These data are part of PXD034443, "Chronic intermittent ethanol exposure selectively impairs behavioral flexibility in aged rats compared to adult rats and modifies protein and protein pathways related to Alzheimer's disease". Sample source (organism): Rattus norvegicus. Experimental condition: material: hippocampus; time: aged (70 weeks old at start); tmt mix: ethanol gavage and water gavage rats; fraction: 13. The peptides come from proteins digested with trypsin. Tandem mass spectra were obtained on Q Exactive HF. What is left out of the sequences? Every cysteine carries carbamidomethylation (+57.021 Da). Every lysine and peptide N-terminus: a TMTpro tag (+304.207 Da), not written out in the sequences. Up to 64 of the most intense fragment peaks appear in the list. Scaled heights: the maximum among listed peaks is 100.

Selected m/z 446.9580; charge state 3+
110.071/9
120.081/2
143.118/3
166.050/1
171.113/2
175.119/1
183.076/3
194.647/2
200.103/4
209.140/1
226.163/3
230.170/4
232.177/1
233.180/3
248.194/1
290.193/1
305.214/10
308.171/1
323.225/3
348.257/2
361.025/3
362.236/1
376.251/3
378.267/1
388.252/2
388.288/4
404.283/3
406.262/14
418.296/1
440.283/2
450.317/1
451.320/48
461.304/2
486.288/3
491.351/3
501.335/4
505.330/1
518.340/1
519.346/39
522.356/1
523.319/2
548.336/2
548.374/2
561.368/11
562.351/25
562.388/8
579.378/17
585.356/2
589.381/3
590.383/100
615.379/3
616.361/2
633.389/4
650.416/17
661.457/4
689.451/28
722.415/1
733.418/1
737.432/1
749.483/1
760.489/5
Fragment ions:
451.320 → y1 +K
226.163 → y1++
579.378 → y2 +Q
290.193 → y2++
650.416 → y3 +A
749.483 → y4 +V
406.262 → b1 +T
519.346 → b2 +L
590.383 → b3 +A
689.451 → b4 +V
760.489 → b5 +A
561.368 → y2-H2O
562.351 → y2-NH3
633.389 → y3-NH3
501.335 → b2-H2O
378.267 → a1
491.351 → a2
562.388 → a3
661.457 → a4
143.118 → internal AV-CO
171.113 → internal AV
200.103 → internal AQ
305.214 → tag ion
Call: TLAVAQK
Confidence: confident, 99%
Mods: only the fixed ones | Elemental formula: C48[13C]14H109N11[15N]4O16 | Calculated mass: 1337.8528 Da | Error: -0.5 ppm | Bonds covered: 6 of 6 | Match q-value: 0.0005 | Measured neutral mass: 1337.852 Da